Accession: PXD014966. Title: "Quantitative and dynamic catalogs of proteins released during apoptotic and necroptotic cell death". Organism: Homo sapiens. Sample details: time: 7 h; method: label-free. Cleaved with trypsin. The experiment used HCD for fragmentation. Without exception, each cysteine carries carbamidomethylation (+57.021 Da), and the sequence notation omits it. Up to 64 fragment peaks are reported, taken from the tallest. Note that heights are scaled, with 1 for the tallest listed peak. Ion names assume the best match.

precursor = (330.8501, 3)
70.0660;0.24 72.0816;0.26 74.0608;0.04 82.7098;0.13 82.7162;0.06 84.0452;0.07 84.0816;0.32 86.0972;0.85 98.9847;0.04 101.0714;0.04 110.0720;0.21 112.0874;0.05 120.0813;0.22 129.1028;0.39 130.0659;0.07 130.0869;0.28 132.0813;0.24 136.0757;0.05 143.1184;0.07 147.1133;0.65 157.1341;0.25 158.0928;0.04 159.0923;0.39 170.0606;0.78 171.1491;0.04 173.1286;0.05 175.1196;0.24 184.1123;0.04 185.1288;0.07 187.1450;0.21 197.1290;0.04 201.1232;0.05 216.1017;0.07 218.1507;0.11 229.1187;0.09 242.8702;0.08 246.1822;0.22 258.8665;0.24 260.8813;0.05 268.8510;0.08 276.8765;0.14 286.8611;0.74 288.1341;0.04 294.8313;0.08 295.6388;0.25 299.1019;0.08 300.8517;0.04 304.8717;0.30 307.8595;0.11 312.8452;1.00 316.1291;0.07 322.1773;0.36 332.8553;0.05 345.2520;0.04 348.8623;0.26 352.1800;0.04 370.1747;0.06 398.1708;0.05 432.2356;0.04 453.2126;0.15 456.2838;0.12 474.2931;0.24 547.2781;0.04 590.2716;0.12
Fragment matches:
84.0452 → imm(Q-NH3)
86.0972 → imm(L/I)
101.0714 → imm(Q)
112.0874 → imm(R-NH3)
158.0928 → y(1)-NH3
175.1196 → y(1)
216.1017 → b(2)
590.2716 → b(5)
Matches:
1) SQLM(+15.99)NLIR, 30%
Measured neutral mass: 989.528 Da